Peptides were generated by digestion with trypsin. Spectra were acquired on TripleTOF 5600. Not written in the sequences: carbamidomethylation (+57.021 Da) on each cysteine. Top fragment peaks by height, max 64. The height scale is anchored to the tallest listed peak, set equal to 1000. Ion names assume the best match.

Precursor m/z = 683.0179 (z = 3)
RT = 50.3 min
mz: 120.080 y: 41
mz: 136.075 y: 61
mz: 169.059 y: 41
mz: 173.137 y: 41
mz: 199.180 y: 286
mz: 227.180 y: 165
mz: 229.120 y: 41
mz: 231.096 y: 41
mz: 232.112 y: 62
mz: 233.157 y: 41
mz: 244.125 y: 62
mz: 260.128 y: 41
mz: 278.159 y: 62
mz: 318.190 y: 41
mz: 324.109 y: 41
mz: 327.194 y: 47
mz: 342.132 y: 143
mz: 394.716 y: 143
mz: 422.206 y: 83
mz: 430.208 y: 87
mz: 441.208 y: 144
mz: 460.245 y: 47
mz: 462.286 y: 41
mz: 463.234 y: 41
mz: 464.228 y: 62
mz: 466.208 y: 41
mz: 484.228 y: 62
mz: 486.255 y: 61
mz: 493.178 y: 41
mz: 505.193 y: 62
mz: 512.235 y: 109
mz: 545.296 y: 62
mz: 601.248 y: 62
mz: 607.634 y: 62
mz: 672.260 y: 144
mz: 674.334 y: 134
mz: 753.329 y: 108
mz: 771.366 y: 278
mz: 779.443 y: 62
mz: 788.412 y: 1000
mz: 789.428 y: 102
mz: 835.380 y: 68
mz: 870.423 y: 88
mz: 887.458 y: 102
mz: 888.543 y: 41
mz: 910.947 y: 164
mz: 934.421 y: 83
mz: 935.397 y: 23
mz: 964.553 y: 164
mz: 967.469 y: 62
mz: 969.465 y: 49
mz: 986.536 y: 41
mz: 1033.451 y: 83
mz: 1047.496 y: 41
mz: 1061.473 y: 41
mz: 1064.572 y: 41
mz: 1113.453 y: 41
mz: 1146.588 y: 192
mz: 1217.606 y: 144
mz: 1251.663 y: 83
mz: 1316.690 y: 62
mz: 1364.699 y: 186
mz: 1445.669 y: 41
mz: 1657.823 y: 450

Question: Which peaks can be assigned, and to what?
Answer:
788.412 → y6+
394.716 → y6++
986.536 → y8+
1146.588 → y9+
1217.606 → y10+
1316.690 → y11+
1657.823 → y14+
910.947 → y15++
607.634 → y15+++
967.469 → y16++
227.180 → b2+
545.296 → y4-NH3+
674.334 → y5-NH3+
199.180 → a2+
229.120 → internal EV
342.132 → internal PDE
505.193 → internal YPDE
512.235 → internal PDEVA
136.075 → imm(Y)

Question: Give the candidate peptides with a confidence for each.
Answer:
1) ILYPDEVACVVPEVCKR (0.99)